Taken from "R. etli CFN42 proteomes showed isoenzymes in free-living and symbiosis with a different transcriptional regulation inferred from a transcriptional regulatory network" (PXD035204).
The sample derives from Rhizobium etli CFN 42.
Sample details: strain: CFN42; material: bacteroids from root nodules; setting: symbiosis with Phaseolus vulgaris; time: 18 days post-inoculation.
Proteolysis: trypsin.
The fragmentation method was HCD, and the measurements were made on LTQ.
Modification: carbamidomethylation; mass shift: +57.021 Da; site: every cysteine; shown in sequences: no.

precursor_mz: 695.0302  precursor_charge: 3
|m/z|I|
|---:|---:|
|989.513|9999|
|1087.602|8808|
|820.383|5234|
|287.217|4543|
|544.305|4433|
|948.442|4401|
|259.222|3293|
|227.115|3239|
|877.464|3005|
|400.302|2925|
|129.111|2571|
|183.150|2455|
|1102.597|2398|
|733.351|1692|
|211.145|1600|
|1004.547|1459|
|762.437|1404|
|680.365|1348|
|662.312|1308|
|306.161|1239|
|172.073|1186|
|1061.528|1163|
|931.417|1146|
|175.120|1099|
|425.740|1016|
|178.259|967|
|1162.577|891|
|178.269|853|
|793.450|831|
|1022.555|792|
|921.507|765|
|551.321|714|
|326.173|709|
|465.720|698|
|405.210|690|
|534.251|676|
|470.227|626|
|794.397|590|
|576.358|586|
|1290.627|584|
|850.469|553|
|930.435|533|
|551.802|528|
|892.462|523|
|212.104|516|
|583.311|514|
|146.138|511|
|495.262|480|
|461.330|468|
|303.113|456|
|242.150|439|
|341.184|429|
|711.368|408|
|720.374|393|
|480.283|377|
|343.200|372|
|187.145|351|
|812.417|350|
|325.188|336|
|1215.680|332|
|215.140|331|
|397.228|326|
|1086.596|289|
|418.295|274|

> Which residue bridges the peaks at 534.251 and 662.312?
Here the gap is 128.061, a match for glutamine (Q) with its residue mass of 128.059.

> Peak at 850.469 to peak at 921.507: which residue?
Between the peaks lies a gap of 71.038, matching alanine (A), for which the residue mass is 71.037.

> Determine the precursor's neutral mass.
Subtract 1.00728 from the m/z and multiply the result by 3: 2082.069 Da.

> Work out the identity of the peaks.
y1 = 175.120, y3 = 405.210, y4 = 534.251, y5 = 662.312, y6 = 733.351, y7 = 820.383, y8 = 948.442, y9 = 1061.528, y10 = 1162.577, y12 = 1290.627, b2 = 211.145, b5 = 480.283, b6 = 551.321, b7 = 680.365, b8 = 793.450, b9 = 850.469, b10 = 921.507, b11 = 1022.555, y8-H2O = 930.435, y8-NH3 = 931.417, y8-H2O(2+) = 465.720, b11-H2O = 1004.547, a2 = 183.150, internal-LGA = 242.150, internal-TLQ-H2O = 325.188, internal-PTAA = 341.184, internal-TLQ = 343.200, internal-PTAAE = 470.227, internal-PTAAEL = 583.311

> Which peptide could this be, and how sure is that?
PLPTAAELGATLQSAQETER
P(correct): 0.99

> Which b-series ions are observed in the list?
b2, b5, b6, b7, b8, b9, b10 and b11.

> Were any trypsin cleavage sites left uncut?
No missed cleavages.

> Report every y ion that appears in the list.
y1, y3, y4, y5, y6, y7, y8, y9, y10 and y12.